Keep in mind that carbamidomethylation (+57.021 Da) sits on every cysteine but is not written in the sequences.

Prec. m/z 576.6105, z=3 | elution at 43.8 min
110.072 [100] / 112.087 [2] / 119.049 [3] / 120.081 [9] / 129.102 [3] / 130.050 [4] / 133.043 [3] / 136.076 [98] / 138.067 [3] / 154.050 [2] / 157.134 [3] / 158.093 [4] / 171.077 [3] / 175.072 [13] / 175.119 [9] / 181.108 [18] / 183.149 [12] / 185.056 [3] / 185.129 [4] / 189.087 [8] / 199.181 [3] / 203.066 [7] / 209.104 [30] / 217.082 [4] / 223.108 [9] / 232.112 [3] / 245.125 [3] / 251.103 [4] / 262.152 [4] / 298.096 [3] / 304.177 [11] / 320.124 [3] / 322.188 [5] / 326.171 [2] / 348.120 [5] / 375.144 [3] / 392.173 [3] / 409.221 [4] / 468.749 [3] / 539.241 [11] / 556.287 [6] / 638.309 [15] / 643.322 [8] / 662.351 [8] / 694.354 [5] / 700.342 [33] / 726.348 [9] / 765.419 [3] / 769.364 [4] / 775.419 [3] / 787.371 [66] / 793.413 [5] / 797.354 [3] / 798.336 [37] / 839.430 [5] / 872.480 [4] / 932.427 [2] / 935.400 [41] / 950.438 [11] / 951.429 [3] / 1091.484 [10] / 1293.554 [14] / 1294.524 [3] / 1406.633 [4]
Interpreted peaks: 175.12 y1 +R, 392.17 y3 +CG, 539.24 y4 +F, 638.31 y5 +V, 798.34 y6 +C, 935.40 y7 +H, 1091.48 y9 +GV, 1293.55 y11 +SD, 1406.63 y12 +L, 209.10 b2 +HA, 322.19 b3 +L, 694.35 b7, 793.41 b8 +V, 158.09 y1-NH3, 375.14 y3-NH3, 787.37 y14-NH3^2, 304.18 b3-H2O, 775.42 b8-H2O, 181.11 a2, 157.13 AL-CO internal, 185.13 AL internal, 298.10 HC internal, 110.07 immonium H, 112.09 immonium R-NH3, 120.08 immonium F, 133.04 immonium C(cam)
Best match: HALLSDGVHCVFCGR
Probability: 0.99
Other contenders: none found
Modifications: only the fixed ones; Precursor mass error: +3.8 ppm; Matched intensity: 58%; Residues whose order the peaks leave open: H1-A2, S5-D6, C13-G14
Probably mixed in: DSYSGSFFSR (2+), giving 203.07 b2, 262.15 y2, 409.22 y3, 556.29 y4, 643.32 y5, 700.34 y6, 950.44 y8

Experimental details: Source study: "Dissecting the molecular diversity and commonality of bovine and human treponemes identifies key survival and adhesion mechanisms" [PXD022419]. Conditions of this sample: organism: Treponema pedis; material: cell pellet. The digesting enzyme was trypsin. Note that the instrument was Q Exactive.